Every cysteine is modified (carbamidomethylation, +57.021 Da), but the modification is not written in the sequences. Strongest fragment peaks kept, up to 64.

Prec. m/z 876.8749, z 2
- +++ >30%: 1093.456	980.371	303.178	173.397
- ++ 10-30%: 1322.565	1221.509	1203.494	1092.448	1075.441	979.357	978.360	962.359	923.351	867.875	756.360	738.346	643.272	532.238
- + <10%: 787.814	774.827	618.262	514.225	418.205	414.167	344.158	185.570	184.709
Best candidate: STAGNTQLGGDDW[Dioxidation]DQR
Confidence: speculative
Neutral mass: 1751.735 Da
Marked peaks: 303.178 y2, 344.158 NTQ internal, 414.167 b5-NH3, 418.205 y3, 514.225 b6-H2O, 532.238 b6, 618.262 y4-H2O, 643.272 b7-NH3, 756.360 b8-NH3, 867.875 p-H2O++, 923.351 y7, 962.359 y8-H2O, 980.371 y8, 1075.441 y9-H2O, 1093.456 y9, 1203.494 y10-H2O, 1221.509 y10, 1322.565 y11

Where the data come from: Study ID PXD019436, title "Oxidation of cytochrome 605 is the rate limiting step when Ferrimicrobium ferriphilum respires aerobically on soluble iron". This sample is of Ferrimicrobium acidiphilum DSM 19497 origin. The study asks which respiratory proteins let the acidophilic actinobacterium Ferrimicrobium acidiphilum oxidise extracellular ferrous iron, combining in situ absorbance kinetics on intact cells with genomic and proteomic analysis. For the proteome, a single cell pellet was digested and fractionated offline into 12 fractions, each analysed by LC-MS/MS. Conditions of this sample: run type: fraction series; strain: DSM 19497; material: cells; fraction: basic reverse phase fraction 03. Digestion protease: trypsin. MS2 spectra: HCD, acquired on Orbitrap Fusion.